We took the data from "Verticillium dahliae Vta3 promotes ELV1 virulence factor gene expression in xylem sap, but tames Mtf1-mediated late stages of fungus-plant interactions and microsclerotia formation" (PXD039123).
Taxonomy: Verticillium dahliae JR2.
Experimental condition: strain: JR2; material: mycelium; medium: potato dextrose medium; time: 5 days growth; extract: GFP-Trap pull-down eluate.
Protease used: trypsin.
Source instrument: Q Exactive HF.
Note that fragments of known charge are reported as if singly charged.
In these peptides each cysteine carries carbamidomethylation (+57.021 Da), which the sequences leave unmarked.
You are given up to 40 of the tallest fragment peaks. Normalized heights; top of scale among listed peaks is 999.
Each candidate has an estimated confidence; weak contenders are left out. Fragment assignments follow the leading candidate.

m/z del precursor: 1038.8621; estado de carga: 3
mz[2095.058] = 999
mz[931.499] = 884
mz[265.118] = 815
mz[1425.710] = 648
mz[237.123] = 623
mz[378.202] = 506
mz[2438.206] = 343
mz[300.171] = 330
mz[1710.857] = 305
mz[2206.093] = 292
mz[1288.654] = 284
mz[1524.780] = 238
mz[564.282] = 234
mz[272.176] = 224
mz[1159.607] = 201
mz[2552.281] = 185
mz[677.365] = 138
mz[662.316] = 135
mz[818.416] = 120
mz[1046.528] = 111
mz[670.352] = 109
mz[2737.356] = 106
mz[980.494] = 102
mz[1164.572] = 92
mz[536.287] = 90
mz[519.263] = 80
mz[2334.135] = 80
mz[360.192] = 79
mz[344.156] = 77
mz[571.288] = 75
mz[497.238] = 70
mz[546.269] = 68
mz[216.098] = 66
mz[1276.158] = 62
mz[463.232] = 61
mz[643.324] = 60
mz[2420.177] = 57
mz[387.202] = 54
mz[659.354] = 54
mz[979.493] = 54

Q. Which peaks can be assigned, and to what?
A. y2 at 237.123 | y6 at 662.316 | y7 at 818.416 | y8 at 931.499 | y9 at 1046.528 | y10 at 1159.607 | y11 at 1288.654 | y12 at 1425.710 | y13 at 1524.780 | y14 at 1710.857 | y18 at 2095.058 | y21 at 2438.206 | y22^2+ at 1276.158 | y23 at 2737.356 | b2 at 265.118 | b3 at 378.202 | b4 at 564.282 | b5 at 677.365 | y19-NH3 at 2206.093 | y20-NH3 at 2334.135 | b3-H2O at 360.192 | b4-H2O at 546.269 | b5-H2O at 659.354 | a4 at 536.287 | internal SQ at 216.098 | internal LW-CO at 272.176 | internal LW at 300.171 | internal SQQ at 344.156 | internal WLS at 387.202 | internal YLW at 463.232 | internal PAQEA at 497.238 | internal PSSLW at 571.288 | internal PSSLWV at 670.352

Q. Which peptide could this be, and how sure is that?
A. TYLWLSQQPSSLWVHELDLRPAQEAF (high, 99%)

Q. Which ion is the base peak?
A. At m/z 2095.058: y18, corresponding to the last 18 residues (PSSLWVHELDLRPAQEAF), charge 1+.